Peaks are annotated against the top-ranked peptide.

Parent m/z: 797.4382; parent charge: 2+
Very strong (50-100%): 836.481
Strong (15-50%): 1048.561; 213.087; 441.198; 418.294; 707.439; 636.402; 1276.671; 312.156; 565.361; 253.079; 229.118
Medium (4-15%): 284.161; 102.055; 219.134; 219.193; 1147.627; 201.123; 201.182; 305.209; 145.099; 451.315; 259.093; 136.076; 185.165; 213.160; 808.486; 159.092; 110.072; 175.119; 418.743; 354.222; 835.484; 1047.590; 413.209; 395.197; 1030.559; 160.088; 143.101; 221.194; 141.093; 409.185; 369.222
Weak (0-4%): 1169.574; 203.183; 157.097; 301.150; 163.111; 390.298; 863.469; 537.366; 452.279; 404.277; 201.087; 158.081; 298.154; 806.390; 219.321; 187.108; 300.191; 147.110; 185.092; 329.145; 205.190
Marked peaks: y_2+ +LS = 219.134, b_1+ +[+304.2054]-L = 418.294, b_2+ +F = 565.361, b_3+ +A = 636.402, b_4+ +A = 707.439, b_5+ +E = 836.481, b_7+ +PD = 1048.561, b_8+ +V = 1147.627, b_9+ +E = 1276.671, y_2-H2O+ = 201.123, y_3-H2O+ = 300.191, b_7-H2O+ = 1030.559, a_1+ = 390.298, a_2+ = 537.366, a_5+ = 808.486, int(PD-CO) = 185.092, int(VL-CO) = 185.165, int(AE) = 201.087, int(PD) = 213.087, int(VL) = 213.160, int(VE) = 229.118, int(PDV) = 312.156, int(EPDV) = 441.198, immonium E = 102.055
Match: [+304.2054]-LFAAEPDVEVLS (almost certain)
PTMs: an iTRAQ 8-plex tag on the N-terminus
Elemental formula: C66[13C]7H116N15[15N]O23
Monoisotopic mass: 1592.8604 Da
Explained intensity: 67%
Cleavages seen: 9 of 11
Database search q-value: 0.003
Source protein: Protein containing Polysaccharide lyase family 8, central (C7M84_023749, A0A3R7QLT7)
Protein positions: 620-631
Organism: Penaeus vannamei

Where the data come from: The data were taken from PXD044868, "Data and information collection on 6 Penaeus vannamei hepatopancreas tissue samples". Species of origin: Penaeus vannamei. Enzyme: trypsin. Recorded on Q Exactive HF.